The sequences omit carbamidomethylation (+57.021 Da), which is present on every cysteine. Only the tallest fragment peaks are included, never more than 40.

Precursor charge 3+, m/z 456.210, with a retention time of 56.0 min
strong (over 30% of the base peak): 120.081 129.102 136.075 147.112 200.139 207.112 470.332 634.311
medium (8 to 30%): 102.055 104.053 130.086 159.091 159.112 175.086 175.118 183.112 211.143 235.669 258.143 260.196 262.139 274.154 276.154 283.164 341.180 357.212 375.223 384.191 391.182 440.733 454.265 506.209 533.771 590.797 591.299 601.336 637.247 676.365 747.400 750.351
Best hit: KDLPFEMDDEK - high
Elemental formula: C59H91N13O22S; Backbone bonds with an ion: 8 of 10; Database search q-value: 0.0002; Protein match: Family of serine hydrolases 1 (FSH1, P38777); Taxon: Saccharomyces cerevisiae; Stretches of unproven order: K1-L3
Peak labels: 102.055: imm. E, 104.053: imm. M, 120.081: imm. F, 129.102: y1-18, 130.086: y1-17, 147.112: y1, 258.143: y2-18, 276.154: y2, 357.212: b3, 391.182: y3, 454.265: b4, 506.209: y4, 601.336: b5, 637.247: y5

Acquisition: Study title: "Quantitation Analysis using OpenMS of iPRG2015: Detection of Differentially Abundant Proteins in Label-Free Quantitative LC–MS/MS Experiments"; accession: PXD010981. The material is from Saccharomyces cerevisiae. Experimental condition: strain: S288c (ATCC 204508); material: tryptic digest of whole cells with spiked-in protein digests; spike-in mixture: sample 1. Protein digestion was performed with trypsin. Acquisition: HCD on Q Exactive.